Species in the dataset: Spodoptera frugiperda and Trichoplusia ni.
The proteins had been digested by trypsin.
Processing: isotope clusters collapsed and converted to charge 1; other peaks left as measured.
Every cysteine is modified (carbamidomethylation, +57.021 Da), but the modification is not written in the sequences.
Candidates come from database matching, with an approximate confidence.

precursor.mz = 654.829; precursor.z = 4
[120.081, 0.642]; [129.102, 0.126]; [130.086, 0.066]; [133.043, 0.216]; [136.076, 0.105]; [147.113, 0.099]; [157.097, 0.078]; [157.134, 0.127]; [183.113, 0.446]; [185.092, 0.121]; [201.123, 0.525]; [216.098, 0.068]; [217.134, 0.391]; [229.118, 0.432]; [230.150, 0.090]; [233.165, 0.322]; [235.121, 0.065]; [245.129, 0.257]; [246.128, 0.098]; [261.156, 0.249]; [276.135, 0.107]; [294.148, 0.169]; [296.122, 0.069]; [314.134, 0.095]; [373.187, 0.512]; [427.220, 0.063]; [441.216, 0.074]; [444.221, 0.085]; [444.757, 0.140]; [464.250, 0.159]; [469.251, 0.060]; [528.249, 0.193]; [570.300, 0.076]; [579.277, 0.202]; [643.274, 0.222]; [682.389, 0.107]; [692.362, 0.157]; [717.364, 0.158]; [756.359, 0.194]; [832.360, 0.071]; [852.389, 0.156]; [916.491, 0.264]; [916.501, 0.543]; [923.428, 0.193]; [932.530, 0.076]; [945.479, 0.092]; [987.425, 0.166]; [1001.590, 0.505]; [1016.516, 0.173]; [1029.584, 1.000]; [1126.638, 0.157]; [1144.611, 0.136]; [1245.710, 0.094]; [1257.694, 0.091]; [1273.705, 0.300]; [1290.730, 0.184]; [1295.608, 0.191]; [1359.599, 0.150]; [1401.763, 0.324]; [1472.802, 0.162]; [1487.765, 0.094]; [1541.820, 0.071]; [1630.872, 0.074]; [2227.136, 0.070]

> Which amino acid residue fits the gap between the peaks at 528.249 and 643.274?
A residue mass of 115.027, that of aspartate (D), matches the observed gap of 115.025.

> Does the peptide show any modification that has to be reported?
Yes, it is modified: oxidation on M21.

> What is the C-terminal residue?
K, lysine.

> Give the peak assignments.
y(1) +K (147.113), y(2) +M[Oxidation] (294.148), y(3) +F (441.216), y(4) +S (528.249), y(5) +D (643.274), y(6) +L (756.359), y(8) +AC (987.425), y(11) +PFQ (1359.599), y(17)(3+) (692.362), b(2) +LD (229.118), b(10) (1144.611), b(11) +I (1257.694), y(1)-18 (129.102), y(1)-17 (130.086), y(2)-64 (230.150), y(2)-18 (276.135), y(4)-64 (464.250), y(5)-64 (579.277), y(7)-64 (852.389), y(8)-64 (923.428), y(11)-64 (1295.608), y(19)-64 (2227.136), a(2) (201.123), internal-PSE-18 (296.122), internal-PSE (314.134), internal-PFQ (373.187), internal-PSEI (427.220), internal-PFQA (444.221), internal-PSEIVR (682.389), F immonium (120.081), C(cam) immonium (133.043)

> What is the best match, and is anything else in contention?
LDPSEIVRPHIPFQACLDSFM[Oxidation]K - high

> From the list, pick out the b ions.
b2, b10 and b11.

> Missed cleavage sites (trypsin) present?
None were missed.